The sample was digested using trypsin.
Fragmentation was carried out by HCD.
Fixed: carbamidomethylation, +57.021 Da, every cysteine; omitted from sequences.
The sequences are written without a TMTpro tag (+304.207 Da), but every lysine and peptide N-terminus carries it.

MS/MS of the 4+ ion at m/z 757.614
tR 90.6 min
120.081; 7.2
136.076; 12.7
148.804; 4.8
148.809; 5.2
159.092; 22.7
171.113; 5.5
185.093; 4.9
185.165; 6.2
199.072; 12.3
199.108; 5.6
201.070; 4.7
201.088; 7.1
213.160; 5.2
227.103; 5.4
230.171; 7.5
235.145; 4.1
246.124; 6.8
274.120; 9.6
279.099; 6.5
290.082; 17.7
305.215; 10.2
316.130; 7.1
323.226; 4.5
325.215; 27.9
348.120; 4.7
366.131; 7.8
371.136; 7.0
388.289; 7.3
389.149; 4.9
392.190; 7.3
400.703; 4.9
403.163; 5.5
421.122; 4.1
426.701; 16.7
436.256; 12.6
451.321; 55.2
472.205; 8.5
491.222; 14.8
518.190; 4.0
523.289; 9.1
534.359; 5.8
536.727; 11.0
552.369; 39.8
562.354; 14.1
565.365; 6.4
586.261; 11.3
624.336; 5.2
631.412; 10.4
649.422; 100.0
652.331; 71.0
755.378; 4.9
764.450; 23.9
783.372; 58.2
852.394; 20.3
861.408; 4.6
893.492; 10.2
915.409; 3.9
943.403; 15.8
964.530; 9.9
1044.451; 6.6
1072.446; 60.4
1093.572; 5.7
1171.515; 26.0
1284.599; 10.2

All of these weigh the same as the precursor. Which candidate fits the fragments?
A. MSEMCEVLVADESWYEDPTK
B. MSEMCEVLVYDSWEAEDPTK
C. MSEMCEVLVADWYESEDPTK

The answer is B.

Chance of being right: 99%
Identified fragments: 451.321 (y_1+), 552.369 (y_2+), 649.422 (y_3+), 325.215 (y_3++), 764.450 (y_4+), 893.492 (y_5+), 964.530 (y_6+), 1093.572 (y_7+), 436.256 (b_1+), 523.289 (b_2+), 652.331 (b_3+), 783.372 (b_4+), 943.403 (b_5+), 1072.446 (b_6+), 1171.515 (b_7+), 1284.599 (b_8+), 534.359 (y_2-H2O+), 631.412 (y_3-H2O+), 624.336 (a_3+), 755.378 (a_4+), 915.409 (a_5+), 1044.451 (a_6+), 171.113 (int. PT-CO), 185.165 (int. VL-CO), 199.108 (int. PT), 201.088 (int. EA), 213.160 (int. VL), 246.124 (int. SW-CO), 274.120 (int. SW), 279.099 (int. YD), 290.082 (int. CE), 316.130 (int. WE), 348.120 (int. YDS-H2O), 366.131 (int. YDS), 371.136 (int. CEV-H2O), 389.149 (int. CEV), 403.163 (int. SWE), 421.122 (int. EMC), 518.190 (int. DSWE), 136.076 (immonium Y), 159.092 (immonium W), 305.215 (whole tag)